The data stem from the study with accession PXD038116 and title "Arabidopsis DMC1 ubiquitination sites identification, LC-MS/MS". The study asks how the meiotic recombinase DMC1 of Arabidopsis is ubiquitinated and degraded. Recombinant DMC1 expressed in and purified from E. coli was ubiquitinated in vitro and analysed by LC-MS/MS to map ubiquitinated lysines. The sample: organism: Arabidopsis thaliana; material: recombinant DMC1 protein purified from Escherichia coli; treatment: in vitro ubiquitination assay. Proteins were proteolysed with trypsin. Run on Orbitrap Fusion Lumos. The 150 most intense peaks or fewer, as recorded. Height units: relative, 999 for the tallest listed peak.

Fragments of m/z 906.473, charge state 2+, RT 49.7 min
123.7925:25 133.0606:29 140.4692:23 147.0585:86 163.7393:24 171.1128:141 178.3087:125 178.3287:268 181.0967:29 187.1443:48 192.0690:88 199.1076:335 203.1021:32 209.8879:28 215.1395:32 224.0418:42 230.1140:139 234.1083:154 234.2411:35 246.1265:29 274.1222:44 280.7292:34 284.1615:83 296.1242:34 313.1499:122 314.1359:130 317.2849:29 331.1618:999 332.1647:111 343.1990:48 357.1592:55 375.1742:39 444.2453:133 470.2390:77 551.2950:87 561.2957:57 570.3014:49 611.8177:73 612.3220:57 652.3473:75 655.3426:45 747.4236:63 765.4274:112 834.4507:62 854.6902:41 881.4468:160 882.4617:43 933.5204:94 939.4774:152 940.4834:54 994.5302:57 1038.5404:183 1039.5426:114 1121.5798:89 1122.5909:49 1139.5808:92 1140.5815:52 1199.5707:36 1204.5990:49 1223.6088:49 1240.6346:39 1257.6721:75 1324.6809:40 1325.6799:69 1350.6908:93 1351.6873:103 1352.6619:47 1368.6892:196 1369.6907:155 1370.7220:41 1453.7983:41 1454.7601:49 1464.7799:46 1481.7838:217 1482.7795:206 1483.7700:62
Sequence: TQLAHTLC[Propionamide]VTTQLPTN (prob. 99%)
Modifications: propionamide on C8
Chemical formula: C77H130N22O26S
Monoisotopic mass: 1810.9247 Da
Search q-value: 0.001
Order not fixed by the main ion series: T1-Q2, A4-H5
Marked peaks:
  133.0606 y_1 +N
  234.1083 y_2 +T
  331.1618 y_3 +P
  444.2453 y_4 +L
  230.1140 b_2 +TQ
  343.1990 b_3 +L
  551.2950 b_5 +AH
  652.3473 b_6 +T
  765.4274 b_7 +L
  939.4774 b_8 +C[Propionamide]
  470.2390 b_8^2
  1038.5404 b_9 +V
  1139.5808 b_10 +T
  570.3014 b_10^2
  1240.6346 b_11 +T
  1368.6892 b_12 +Q
  1481.7838 b_13 +L
  313.1499 y_3-H2O
  314.1359 y_3-NH3
  655.3426 y_6-H2O
  747.4236 b_7-H2O
  1121.5798 b_10-H2O
  561.2957 b_10-H2O^2
  1223.6088 b_11-NH3
  611.8177 b_11-H2O^2
  1350.6908 b_12-H2O
  1351.6873 b_12-NH3
  171.1128 int. PT-CO
  181.0967 int. PT-H2O
  187.1443 int. TL-CO
  199.1076 int. PT
  203.1021 int. TT
  215.1395 int. TL
  246.1265 int. C[Propionamide]V-CO
  274.1222 int. C[Propionamide]V
  332.1647 y_3 iso1
  612.3220 b_11-H2O^2 iso1
  940.4834 b_8 iso1
  1039.5426 b_9 iso1
  1122.5909 b_10-H2O iso1
  1140.5815 b_10 iso1
  1369.6907 b_12 iso1
  1482.7795 b_13 iso1